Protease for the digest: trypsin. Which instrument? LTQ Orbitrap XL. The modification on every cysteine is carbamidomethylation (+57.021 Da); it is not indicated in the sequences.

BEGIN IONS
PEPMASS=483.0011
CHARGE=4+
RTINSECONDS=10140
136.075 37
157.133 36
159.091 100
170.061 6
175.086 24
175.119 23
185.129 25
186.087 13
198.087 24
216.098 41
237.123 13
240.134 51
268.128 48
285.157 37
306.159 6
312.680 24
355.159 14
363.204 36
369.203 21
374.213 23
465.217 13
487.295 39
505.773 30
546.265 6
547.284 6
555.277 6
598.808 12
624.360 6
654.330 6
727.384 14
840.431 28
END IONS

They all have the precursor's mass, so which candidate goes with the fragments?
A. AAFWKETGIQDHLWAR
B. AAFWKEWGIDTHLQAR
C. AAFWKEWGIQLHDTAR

B

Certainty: 99%
Peak identities:
Imm-W 159.091
y4 487.295
y6^2 363.204
y9^2 505.773
y7 840.431
y5^2 312.680
y1 175.119
y3 374.213
y12^2 727.384
y10^2 598.808
y11-H2O^2 654.330
y5 624.360
y13^3 547.284